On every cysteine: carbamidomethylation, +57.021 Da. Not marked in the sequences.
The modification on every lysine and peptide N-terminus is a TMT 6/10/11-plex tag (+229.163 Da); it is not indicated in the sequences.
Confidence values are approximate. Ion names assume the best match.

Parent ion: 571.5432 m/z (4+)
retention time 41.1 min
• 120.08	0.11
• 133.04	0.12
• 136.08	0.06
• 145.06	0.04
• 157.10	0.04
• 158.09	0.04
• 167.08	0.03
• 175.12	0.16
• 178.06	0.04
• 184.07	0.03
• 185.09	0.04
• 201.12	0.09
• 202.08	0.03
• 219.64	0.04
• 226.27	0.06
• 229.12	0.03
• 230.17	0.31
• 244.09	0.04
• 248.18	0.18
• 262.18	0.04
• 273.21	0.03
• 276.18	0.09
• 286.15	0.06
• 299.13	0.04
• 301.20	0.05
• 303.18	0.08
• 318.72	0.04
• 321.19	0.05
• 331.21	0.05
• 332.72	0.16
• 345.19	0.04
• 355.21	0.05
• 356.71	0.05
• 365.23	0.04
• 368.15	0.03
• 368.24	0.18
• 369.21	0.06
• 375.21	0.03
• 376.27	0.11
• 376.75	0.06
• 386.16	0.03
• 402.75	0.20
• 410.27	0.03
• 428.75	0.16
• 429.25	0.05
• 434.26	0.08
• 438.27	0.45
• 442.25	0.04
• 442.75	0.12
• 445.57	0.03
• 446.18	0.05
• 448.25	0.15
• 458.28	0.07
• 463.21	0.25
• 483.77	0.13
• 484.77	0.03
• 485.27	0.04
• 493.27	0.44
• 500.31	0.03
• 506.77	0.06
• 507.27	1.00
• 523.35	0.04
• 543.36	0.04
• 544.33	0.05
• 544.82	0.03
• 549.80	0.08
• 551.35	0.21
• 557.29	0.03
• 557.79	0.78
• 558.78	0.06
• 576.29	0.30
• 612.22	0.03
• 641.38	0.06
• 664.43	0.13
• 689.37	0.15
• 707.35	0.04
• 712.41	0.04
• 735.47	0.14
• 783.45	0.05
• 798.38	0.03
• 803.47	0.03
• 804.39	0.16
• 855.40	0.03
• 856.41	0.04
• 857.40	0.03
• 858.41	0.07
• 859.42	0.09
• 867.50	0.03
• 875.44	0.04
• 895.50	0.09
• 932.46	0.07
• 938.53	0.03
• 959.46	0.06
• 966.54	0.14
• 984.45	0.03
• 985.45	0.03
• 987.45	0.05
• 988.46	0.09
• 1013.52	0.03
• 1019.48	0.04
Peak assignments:
ion	m/z
y1	175.12
y2	303.18
y3	463.21
y4	576.29
y5	689.37
y5++	345.19
y6	804.39
y7	875.44
y8	932.46
y9	1019.48
b1	301.20
b2	438.27
b2++	219.64
b3	551.35
b3++	276.18
b4	664.43
b4++	332.72
b5	735.47
b5++	368.24
b6	895.50
b6++	448.25
b7	966.54
b7++	483.77
y1-NH3	158.09
y2-NH3	286.15
y3-NH3	446.18
y7-NH3	858.41
a1	273.21
a2	410.27
a3	523.35
a6	867.50
int GAD	244.09
int PSN	299.13
int PSNS	386.16
immonium C(cam)	133.04
intact tag	230.17
Candidate: AHILACAPSNSGADLLCQR (99%)
Chemical formula: C92[13C]4H160N29[15N]O30S2 | Monoisotopic mass: 2282.1463 Da | Precursor mass error: -1.1 ppm | Intensity explained: 43% | Cleavages seen: 16 of 18 | Residues whose order the peaks leave open: P8-N10

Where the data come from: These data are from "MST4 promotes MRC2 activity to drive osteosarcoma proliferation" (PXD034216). The sample originates from Homo sapiens. Conditions of this sample: strain: SaOS-2; material: osteosarcoma cells; tmt mix: MST4 overexpression and empty vector control, three replicates each. Digestion was done with trypsin. Instrument: Orbitrap Fusion, HCD.